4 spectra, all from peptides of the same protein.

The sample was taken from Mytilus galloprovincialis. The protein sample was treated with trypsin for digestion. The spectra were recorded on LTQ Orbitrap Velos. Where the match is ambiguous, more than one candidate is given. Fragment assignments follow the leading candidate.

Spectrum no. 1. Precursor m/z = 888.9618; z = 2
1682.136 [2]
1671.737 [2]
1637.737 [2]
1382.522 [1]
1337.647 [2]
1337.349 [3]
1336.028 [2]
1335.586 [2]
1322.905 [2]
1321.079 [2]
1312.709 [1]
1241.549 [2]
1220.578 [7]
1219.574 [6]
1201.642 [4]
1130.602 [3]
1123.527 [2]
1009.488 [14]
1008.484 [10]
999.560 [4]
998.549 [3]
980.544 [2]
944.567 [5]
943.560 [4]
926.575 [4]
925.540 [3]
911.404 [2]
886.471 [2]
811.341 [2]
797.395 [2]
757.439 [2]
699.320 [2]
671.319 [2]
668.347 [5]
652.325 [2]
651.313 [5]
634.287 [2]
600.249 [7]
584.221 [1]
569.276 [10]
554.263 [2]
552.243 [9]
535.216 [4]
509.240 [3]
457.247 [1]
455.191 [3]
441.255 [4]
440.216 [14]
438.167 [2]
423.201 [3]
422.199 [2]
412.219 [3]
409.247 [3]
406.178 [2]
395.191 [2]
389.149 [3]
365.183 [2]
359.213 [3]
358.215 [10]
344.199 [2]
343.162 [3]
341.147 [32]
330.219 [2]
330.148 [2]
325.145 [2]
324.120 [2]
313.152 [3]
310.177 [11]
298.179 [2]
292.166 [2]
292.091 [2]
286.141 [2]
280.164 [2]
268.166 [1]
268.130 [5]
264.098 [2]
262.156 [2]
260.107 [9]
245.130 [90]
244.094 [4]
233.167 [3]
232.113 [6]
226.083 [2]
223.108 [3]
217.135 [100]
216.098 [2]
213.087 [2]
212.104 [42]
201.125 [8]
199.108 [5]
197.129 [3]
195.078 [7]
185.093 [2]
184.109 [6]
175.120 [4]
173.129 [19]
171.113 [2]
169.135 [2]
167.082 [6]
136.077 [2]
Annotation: 310.177 (y2), 409.247 (y3), 569.276 (y4), 668.347 (y5), 797.395 (y6), 1008.484 (y8), 1219.574 (y10), 201.125 (b2), 298.179 (b3), 980.544 (b9), 292.166 (y2-H2O), 552.243 (y4-NH3), 651.313 (y5-NH3), 280.164 (b3-H2O), 173.129 (a2), 136.077 (Y immonium), 1220.578 (y10 isotope)
Assignment: TVPFLPNPNEVC[Carbamidomethyl]VYK (prob. 99%)

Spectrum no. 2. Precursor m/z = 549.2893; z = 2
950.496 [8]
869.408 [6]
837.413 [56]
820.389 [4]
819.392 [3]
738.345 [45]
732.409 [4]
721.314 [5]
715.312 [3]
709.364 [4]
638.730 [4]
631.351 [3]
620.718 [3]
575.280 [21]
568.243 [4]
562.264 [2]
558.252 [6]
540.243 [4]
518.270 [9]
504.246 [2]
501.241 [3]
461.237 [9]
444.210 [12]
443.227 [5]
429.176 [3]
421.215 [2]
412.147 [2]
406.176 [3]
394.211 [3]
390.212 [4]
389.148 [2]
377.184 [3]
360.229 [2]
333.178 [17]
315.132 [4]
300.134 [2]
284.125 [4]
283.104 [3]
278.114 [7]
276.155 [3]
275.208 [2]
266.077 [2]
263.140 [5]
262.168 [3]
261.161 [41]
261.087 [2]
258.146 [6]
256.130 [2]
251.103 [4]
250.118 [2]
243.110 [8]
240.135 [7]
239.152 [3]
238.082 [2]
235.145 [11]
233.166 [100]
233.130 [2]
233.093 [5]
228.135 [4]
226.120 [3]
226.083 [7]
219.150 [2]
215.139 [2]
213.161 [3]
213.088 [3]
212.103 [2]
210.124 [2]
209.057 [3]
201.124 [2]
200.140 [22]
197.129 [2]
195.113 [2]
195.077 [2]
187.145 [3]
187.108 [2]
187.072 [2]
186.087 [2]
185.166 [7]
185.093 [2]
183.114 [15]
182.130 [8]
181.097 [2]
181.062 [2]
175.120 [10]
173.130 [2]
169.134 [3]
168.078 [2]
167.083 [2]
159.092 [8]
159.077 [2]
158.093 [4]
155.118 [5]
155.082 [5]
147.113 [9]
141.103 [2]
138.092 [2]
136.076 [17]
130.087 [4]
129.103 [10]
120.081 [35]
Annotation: 147.113 (y1), 276.155 (y2), 333.178 (y3), 461.237 (y4), 575.280 (y5), 738.345 (y6), 837.413 (y7), 950.496 (y8), 261.161 (b2), 360.229 (b3), 129.103 (y1-H2O), 130.087 (y1-NH3), 258.146 (y2-H2O), 443.227 (y4-H2O), 444.210 (y4-NH3), 558.252 (y5-NH3), 721.314 (y6-NH3), 820.389 (y7-NH3), 233.166 (a2), 158.093 (internal QG-CO), 159.077 (internal GE-CO), 185.166 (internal LV-CO), 186.087 (internal QG), 187.072 (internal GE), 213.161 (internal LV), 235.145 (internal VY-CO), 243.110 (internal NQ), 250.118 (internal YN-CO), 263.140 (internal VY), 278.114 (internal YN), 315.132 (internal QGE), 377.184 (internal VYN), 406.176 (internal YNQ), 429.176 (internal NQGE), 120.081 (F immonium), 136.076 (Y immonium)
Assignment: FLVYNQGEK (prob. 99%)

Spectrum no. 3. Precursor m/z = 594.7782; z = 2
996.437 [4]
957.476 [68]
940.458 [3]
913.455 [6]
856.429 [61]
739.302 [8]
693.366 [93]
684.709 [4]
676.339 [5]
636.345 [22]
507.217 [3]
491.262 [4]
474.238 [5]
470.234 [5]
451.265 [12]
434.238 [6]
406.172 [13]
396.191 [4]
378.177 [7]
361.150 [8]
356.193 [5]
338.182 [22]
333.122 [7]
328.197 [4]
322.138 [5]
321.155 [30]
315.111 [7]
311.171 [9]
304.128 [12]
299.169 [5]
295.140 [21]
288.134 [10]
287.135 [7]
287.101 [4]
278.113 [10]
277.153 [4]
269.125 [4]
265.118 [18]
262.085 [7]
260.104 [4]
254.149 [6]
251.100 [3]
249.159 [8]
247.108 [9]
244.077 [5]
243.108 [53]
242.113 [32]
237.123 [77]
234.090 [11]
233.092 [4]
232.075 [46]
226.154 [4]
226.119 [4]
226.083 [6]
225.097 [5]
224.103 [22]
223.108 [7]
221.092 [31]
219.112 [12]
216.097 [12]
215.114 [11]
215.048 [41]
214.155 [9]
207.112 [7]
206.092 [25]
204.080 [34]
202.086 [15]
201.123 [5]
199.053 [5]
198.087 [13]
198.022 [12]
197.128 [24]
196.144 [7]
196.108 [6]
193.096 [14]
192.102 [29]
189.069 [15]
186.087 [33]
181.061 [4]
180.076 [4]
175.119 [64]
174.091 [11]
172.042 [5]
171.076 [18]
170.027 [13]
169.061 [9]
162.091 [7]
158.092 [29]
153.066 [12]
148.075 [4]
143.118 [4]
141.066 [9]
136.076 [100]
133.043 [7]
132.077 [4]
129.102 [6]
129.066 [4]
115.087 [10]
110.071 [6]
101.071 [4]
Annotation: 175.119 (y1), 338.182 (y2), 451.265 (y3), 636.345 (y5), 693.366 (y6), 856.429 (y7), 957.476 (y8), 232.075 (b2), 333.122 (b3), 158.092 (y1-NH3), 321.155 (y2-NH3), 434.238 (y3-NH3), 676.339 (y6-NH3), 940.458 (y8-NH3), 470.234 (y8-H2O++), 315.111 (b3-H2O), 204.080 (a2), 186.087 (internal GQ), 193.096 (internal YG-CO), 221.092 (internal YG), 234.090 (internal C[Carbamidomethyl]T-CO), 237.123 (internal TY-CO), 243.108 (internal GGQ), 247.108 (internal TY-H2O), 249.159 (internal IY-CO), 262.085 (internal C[Carbamidomethyl]T), 265.118 (internal TY), 277.153 (internal IY), 278.113 (internal YGG), 299.169 (internal GQI), 304.128 (internal TYG-H2O), 322.138 (internal TYG), 356.193 (internal GGQI), 406.172 (internal YGGQ), 101.071 (Q immonium), 133.043 (C(cam) immonium), 136.076 (Y immonium)
Assignment: AC[Carbamidomethyl]TYGGQIYR (prob. 99%)

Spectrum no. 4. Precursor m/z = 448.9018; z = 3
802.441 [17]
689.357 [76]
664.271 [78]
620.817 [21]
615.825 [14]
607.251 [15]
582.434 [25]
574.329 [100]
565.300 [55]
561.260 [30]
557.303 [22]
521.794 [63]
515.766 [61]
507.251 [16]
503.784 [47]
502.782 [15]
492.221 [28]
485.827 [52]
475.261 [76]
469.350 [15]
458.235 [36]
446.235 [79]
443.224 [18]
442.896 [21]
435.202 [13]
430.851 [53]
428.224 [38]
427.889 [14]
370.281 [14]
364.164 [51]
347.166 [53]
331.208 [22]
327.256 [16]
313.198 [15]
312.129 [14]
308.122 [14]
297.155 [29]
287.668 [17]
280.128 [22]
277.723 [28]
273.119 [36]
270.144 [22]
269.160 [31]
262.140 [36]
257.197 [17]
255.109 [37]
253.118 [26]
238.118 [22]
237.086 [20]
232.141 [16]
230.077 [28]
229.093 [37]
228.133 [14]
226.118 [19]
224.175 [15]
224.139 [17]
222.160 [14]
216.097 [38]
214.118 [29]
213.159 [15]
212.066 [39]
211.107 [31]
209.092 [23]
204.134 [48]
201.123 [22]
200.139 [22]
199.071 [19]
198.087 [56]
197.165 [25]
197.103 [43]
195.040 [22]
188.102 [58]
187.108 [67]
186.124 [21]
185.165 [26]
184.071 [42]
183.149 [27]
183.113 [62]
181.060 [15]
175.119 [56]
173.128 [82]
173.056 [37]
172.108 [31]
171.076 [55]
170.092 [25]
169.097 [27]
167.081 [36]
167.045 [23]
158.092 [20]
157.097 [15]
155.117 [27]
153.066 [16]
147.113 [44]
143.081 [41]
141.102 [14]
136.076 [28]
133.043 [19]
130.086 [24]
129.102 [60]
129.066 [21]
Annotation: 147.113 (y1), 262.140 (y2), 475.261 (y4), 574.329 (y5), 287.668 (y5++), 689.357 (y6), 802.441 (y7), 515.766 (y9++), 565.300 (y10++), 615.825 (y11++), 216.097 (b2), 129.102 (y1-H2O), 130.086 (y1-NH3), 458.235 (y4-NH3), 557.303 (y5-NH3), 507.251 (y9-NH3++), 198.087 (b2-H2O), 199.071 (b2-NH3), 297.155 (b3-H2O), 188.102 (a2), 442.896 (p-H2O+++), 443.224 (p-NH3+++), 313.198 (internal VGR), 428.224 (internal DVGR)
Assignment: NTVNNLDVGRDK (prob. 99%)

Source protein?
Uncharacterized protein (MGAL_10B087221, A0A8B6CZF3).